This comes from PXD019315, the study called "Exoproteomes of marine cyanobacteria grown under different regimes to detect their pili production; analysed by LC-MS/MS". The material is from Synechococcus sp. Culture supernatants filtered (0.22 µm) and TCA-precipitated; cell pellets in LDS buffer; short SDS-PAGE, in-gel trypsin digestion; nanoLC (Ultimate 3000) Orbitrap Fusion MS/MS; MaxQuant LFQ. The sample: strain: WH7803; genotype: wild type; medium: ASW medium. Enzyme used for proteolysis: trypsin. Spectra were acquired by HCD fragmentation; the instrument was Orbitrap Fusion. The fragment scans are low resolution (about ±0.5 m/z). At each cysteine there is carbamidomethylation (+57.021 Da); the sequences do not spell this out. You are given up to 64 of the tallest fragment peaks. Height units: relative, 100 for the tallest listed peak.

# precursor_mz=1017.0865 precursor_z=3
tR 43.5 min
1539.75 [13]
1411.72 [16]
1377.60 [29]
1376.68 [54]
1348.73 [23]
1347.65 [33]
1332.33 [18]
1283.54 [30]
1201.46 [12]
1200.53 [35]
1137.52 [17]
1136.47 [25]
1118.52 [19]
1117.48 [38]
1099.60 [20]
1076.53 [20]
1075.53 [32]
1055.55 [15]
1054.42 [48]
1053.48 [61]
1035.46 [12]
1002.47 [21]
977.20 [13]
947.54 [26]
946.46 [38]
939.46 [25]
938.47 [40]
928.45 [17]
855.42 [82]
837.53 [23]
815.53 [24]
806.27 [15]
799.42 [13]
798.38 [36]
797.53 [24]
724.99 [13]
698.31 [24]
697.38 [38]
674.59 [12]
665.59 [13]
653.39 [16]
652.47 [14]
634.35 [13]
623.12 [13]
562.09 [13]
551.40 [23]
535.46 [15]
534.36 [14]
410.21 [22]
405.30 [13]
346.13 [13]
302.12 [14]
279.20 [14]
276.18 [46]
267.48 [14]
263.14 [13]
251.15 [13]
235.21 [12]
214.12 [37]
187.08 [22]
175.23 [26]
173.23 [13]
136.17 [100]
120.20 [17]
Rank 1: ATLQHTYMEGEDYVFM[Oxidation]DM[Oxidation]GTYEETR 0.99
Calculated mass: 3048.2463 Da; Error: -2.8 ppm; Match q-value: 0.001; Precursor neutral mass: 3048.238 Da
Explained peaks:
1539.75 [13] = b13
1411.72 [16] = y11
1377.60 [29] = b12+i
1376.68 [54] = b12
1348.73 [23] = unknown
1347.65 [33] = unknown
1332.33 [18] = unknown
1283.54 [30] = unknown
1201.46 [12] = unknown
1200.53 [35] = unknown
1137.52 [17] = unknown
1136.47 [25] = unknown
1118.52 [19] = y9+i
1117.48 [38] = y9
1099.60 [20] = unknown
1076.53 [20] = b9+i
1075.53 [32] = b9
1055.55 [15] = unknown
1054.42 [48] = unknown
1053.48 [61] = unknown
1035.46 [12] = unknown
1002.47 [21] = y8
977.20 [13] = unknown
947.54 [26] = b8+i
946.46 [38] = b8
939.46 [25] = unknown
938.47 [40] = unknown
928.45 [17] = b8-H2O
855.42 [82] = y7
837.53 [23] = y13^2
815.53 [24] = b7
806.27 [15] = unknown
799.42 [13] = y6+i
798.38 [36] = y6
797.53 [24] = b7-H2O
724.99 [13] = unknown
698.31 [24] = unknown
697.38 [38] = y5
674.59 [12] = unknown
665.59 [13] = unknown
653.39 [16] = unknown
652.47 [14] = b6
634.35 [13] = b6-H2O
623.12 [13] = unknown
562.09 [13] = unknown
551.40 [23] = b5
535.46 [15] = unknown
534.36 [14] = y4
410.21 [22] = unknown
405.30 [13] = y3
346.13 [13] = unknown
302.12 [14] = unknown
279.20 [14] = unknown
276.18 [46] = y2
267.48 [14] = unknown
263.14 [13] = unknown
251.15 [13] = unknown
235.21 [12] = unknown
214.12 [37] = unknown
187.08 [22] = unknown
175.23 [26] = y1
173.23 [13] = b2
136.17 [100] = imm Y
120.20 [17] = imm F